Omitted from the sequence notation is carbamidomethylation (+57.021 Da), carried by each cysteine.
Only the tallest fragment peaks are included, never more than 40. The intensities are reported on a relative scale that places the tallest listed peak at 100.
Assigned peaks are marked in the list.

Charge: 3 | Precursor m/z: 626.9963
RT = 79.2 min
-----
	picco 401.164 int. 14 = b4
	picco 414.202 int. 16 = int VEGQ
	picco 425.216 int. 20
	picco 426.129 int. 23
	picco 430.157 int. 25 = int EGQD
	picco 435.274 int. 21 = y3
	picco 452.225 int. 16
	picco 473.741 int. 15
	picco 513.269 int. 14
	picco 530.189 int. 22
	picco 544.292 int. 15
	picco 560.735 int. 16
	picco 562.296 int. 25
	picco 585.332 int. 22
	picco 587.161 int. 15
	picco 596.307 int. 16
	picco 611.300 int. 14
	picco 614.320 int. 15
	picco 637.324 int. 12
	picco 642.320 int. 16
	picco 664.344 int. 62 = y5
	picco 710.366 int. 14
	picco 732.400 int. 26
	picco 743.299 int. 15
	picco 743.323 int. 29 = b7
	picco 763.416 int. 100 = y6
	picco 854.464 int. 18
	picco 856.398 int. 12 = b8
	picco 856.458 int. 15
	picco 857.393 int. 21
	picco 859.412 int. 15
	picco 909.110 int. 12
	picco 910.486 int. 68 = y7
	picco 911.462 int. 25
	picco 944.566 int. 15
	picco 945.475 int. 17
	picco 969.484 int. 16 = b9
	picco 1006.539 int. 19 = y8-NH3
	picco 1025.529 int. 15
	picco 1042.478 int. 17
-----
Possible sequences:
1. DVEGQDVLLFVDNIFR: probable
Monoisotopic mass: 1877.9523 Da
Precursor error: +7.8 ppm
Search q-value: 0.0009
Protein's organism: Chlamydomonas reinhardtii
Residues the ladder does not order: D1-G4, Q5-V7, D12-N13, I14-R16

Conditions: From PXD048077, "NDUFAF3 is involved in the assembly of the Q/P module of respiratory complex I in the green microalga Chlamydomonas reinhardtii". Source species: Chlamydomonas reinhardtii. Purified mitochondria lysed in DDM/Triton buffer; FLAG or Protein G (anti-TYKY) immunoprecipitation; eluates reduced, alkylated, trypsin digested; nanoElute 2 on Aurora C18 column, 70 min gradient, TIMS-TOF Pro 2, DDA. Experimental condition: material: purified mitochondria; extract: immunoprecipitation eluate. Digestion enzyme: trypsin. The instrument was Q Exactive.